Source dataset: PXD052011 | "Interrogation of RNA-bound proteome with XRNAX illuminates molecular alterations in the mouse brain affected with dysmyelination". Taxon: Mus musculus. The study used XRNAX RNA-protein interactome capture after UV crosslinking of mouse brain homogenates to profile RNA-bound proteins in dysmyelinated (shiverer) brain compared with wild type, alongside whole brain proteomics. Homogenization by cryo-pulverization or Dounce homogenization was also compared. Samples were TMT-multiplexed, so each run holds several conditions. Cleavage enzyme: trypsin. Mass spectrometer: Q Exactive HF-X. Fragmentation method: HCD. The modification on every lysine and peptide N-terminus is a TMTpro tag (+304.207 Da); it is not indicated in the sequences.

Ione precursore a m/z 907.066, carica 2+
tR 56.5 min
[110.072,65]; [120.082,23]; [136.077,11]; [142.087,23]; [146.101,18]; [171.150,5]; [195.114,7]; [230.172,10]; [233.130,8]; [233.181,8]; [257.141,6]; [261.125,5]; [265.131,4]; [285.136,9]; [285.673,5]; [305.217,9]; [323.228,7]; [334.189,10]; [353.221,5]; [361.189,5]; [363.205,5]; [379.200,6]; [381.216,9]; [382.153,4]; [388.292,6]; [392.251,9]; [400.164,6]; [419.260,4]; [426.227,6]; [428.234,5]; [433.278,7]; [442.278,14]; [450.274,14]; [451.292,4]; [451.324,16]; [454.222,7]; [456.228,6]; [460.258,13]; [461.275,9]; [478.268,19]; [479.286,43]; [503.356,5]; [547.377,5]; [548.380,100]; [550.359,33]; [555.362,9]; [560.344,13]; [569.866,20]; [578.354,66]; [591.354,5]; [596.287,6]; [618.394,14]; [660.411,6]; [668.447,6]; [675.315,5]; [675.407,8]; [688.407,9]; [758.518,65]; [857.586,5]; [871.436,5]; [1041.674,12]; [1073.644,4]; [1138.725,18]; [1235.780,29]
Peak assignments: y1 +K 451.324 | y2 +P 548.380 | y4 +PL 758.518 | y5 +V 857.586 | y7 +PS 1041.674 | y8 +P 1138.725 | y8²⁺ 569.866 | y9 +P 1235.780 | y9²⁺ 618.394 | b1 +S 392.251 | b2 +S 479.286 | b3 +V 578.354 | b4 +P 675.407 | b2-H2O 461.275 | b3-H2O 560.344 | a2 451.292 | a3 550.359 | internal PP 195.114 | internal PPPS 379.200 | internal SVPP 381.216 | internal PPPSV 478.268 | internal PPSVPL 591.354 | intact tag 305.217
Leading candidate: SSVPPPSVPLPK
Confidence in the match: 99%
Cleavages seen: 9 of 11 | Source protein: Nucleolar and coiled-body phosphoprotein 1 (Nolc1, E9Q5C9) | Observed mass: 1812.117 Da | Cleavage: one end was not made by the enzyme